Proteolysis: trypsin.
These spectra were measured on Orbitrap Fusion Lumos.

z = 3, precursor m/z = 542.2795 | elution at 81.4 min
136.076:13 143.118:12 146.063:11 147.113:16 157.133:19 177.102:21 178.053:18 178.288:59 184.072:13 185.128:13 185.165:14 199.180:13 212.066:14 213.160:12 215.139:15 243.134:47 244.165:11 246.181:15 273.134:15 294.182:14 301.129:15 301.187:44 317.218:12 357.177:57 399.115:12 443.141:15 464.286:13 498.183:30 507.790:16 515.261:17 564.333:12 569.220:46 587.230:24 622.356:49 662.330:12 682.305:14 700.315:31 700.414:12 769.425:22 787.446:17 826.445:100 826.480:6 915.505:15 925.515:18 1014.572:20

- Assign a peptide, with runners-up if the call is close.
  EGDDVALVGFGTFAVK
ID confidence: 99%
Lower-ranked matches: none

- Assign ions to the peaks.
  147.113 = y(1); 157.133 = int. AL-CO; 185.128 = int. AL; 185.165 = int. LV-CO; 213.160 = int. LV; 246.181 = y(2); 317.218 = y(3); 399.115 = b(4)-H2O; 464.286 = y(4); 498.183 = b(5)-H2O; 569.220 = b(6)-H2O; 587.230 = b(6); 622.356 = y(6); 682.305 = b(7)-H2O; 700.315 = b(7); 769.425 = y(7); 826.445 = y(8); 925.515 = y(9)

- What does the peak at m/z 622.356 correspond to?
  The ion y(6) gives the peak at m/z 622.356; it corresponds to the last 6 residues (GTFAVK), charge 1+.